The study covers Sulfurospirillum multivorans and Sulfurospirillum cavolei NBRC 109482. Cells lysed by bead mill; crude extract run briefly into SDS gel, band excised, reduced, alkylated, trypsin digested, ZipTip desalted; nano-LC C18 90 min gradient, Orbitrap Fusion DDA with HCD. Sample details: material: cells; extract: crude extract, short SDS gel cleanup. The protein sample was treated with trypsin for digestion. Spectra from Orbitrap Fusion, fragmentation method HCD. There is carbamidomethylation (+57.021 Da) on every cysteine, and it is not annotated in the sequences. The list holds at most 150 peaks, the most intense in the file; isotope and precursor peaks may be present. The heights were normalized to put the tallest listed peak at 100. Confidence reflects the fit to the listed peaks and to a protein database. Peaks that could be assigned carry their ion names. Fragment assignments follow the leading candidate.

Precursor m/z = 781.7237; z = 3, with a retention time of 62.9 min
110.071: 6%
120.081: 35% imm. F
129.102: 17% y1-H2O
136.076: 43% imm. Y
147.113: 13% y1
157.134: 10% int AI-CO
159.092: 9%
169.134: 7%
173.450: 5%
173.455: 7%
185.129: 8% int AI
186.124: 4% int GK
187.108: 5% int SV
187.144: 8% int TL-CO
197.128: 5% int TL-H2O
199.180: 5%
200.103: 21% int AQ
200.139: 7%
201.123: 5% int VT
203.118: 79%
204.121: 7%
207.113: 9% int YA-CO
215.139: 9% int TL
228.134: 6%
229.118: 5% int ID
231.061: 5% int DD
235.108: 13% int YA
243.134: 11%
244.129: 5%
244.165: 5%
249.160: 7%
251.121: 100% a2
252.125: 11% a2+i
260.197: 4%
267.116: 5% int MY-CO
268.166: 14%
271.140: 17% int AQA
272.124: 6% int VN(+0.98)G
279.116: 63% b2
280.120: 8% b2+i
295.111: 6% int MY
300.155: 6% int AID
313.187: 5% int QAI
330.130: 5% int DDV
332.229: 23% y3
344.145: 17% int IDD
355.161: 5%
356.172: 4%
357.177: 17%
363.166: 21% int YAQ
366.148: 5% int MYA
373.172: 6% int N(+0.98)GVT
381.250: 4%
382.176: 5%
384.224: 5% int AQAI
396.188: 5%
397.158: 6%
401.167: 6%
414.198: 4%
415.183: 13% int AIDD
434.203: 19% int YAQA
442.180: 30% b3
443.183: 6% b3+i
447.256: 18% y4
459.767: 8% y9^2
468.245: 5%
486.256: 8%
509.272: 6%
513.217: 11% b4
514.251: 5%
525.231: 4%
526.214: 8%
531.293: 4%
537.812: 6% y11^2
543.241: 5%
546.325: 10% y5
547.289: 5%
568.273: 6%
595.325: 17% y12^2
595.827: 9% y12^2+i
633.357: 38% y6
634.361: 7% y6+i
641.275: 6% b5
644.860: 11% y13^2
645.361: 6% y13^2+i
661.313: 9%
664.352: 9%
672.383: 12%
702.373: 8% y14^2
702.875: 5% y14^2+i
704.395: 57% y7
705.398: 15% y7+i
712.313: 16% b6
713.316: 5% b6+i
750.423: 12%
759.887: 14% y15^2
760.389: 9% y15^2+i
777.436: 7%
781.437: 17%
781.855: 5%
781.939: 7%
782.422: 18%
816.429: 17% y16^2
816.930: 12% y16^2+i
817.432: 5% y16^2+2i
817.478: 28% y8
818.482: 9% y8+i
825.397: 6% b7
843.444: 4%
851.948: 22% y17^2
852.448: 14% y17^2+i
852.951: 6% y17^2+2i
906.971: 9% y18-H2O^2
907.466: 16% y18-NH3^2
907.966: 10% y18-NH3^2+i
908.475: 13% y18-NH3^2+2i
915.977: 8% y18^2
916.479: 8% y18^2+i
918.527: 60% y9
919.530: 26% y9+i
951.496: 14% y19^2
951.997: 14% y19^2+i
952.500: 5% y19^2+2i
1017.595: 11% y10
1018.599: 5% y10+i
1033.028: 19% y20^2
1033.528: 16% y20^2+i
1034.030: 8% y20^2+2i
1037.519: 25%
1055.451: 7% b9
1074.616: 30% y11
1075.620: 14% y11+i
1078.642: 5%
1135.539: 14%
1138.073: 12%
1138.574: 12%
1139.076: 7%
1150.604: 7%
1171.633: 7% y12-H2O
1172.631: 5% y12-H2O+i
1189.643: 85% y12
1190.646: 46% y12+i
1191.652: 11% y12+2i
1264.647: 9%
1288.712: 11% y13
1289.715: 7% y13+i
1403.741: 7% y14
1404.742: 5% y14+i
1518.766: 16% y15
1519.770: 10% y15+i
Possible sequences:
* FMYAQAIDDVN(+0.98)GVTLASVDGKK | confident
Mods: deamidation on N11
Molecular formula: C103H163N25O35S
Monoisotopic mass: 2342.1464 Da
Intensity explained: 75%
Bonds covered: 19 of 21
Taxon: Sulfurospirillum multivorans